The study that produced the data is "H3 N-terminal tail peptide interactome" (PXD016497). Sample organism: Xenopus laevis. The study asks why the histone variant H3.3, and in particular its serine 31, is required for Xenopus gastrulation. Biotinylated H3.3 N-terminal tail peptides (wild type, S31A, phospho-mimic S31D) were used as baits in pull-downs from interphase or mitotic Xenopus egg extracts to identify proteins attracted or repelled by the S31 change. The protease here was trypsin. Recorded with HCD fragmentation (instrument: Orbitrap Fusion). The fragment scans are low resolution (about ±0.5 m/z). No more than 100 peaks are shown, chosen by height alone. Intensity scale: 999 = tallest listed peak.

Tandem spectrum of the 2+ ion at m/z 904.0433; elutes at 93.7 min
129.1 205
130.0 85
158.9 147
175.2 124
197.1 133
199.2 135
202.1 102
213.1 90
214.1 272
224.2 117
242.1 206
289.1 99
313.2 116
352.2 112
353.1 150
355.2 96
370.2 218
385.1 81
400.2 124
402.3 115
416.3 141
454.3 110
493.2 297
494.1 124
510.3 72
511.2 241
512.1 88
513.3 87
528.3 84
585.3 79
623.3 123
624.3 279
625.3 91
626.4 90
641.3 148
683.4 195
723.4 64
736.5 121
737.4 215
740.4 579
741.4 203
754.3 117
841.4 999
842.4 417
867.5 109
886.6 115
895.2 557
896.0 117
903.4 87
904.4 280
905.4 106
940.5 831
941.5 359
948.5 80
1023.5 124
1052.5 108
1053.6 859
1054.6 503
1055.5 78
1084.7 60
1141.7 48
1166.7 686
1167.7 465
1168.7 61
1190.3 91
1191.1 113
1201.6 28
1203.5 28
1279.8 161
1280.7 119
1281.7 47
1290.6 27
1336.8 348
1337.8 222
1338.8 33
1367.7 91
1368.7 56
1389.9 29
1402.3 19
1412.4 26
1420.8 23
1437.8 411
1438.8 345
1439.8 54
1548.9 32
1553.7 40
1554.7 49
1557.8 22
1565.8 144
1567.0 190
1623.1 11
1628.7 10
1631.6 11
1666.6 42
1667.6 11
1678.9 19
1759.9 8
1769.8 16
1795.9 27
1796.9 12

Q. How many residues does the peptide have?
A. Residue count: 17.

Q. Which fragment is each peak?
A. 175.2 y1 +R; 289.1 y2 +N; 402.3 y3 +I; 683.4 y6 +PLA; 740.4 y7 +G; 841.4 y8 +T; 940.5 y9 +V; 1053.6 y10 +L; 1166.7 y11 +L; 1279.8 y12 +L; 1336.8 y13 +G; 1437.8 y14 +T; 1565.8 y15 +Q; 242.1 b2 +QL; 370.2 b3 +Q; 528.3 b5 +TG; 641.3 b6 +L; 754.3 b7 +L; 867.5 b8 +L; 385.1 y3-NH3; 723.4 y7-NH3; 1420.8 y14-NH3; 1548.9 y15-NH3; 224.2 b2-H2O; 352.2 b3-H2O; 353.1 b3-NH3; 454.3 b4-NH3; 510.3 b5-H2O; 511.2 b5-NH3; 623.3 b6-H2O; 624.3 b6-NH3; 736.5 b7-H2O; 737.4 b7-NH3; 948.5 b9-H2O; 214.1 a2; 895.2 parent-H2O 2+; 512.1 b5-NH3 iso1; 625.3 b6-NH3 iso1; 741.4 y7 iso1; 842.4 y8 iso1; 941.5 y9 iso1; 1054.6 y10 iso1; 1167.7 y11 iso1; 1280.7 y12 iso1; 1337.8 y13 iso1; 1438.8 y14 iso1

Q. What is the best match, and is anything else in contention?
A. QLQTGLLLVTGPLAINR
How sure: 99%

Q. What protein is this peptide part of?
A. 60S ribosomal protein L6 (rpl6.L, A0A1L8I1W4), residues 137 to 153.

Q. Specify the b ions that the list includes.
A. b2, b3, b5, b6, b7 and b8.

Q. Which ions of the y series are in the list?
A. y1, y2, y3, y6, y7, y8, y9, y10, y11, y12, y13, y14 and y15.